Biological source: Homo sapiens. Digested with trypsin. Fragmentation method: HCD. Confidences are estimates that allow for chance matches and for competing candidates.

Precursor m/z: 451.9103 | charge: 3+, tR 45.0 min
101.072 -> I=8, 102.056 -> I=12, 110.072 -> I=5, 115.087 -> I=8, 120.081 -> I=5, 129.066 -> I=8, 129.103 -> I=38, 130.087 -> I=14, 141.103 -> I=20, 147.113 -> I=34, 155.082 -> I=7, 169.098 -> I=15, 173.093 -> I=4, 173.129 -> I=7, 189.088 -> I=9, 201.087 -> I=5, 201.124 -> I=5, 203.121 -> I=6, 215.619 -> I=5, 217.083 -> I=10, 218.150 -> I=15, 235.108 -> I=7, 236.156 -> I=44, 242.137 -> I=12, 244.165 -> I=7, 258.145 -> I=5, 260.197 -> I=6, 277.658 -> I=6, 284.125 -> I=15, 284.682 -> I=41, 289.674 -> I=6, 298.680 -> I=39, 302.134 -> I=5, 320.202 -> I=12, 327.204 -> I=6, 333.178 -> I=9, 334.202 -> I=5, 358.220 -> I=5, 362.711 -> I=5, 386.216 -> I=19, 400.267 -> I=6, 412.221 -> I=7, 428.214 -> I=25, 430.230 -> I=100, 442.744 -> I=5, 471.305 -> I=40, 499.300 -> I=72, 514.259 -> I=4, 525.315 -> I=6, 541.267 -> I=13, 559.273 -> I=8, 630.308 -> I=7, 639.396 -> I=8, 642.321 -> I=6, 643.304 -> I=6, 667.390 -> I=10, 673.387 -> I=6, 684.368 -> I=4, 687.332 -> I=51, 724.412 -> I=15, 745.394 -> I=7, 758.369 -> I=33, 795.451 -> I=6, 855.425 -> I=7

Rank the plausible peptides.
AARSIPAGAEPGEK, probability 0.99

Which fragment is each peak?
mz,ion
430.230,y4
499.300,b5
687.332,y7
471.305,a5
298.680,b6^2
129.103,y1-H2O
147.113,y1
758.369,y8
428.214,y9^2
141.103,PA-CO internal
386.216,b4
169.098,PA internal
724.412,b8
284.125,EPG internal
130.087,y1-NH3
541.267,y5-H2O
102.056,imm(E)
667.390,b7
333.178,y3
559.273,y5
639.396,a7
101.072,AG-CO internal
115.087,a2
129.066,AG internal
630.308,y6
173.129,SI-CO internal
412.221,y4-H2O
855.425,y9
155.082,PG internal
795.451,b9
289.674,b6-H2O^2
215.619,y4^2
201.124,SI internal
334.202,b7^2
201.087,AE internal
358.220,a4
362.711,b8^2
258.145,y2-H2O
173.093,AE-CO internal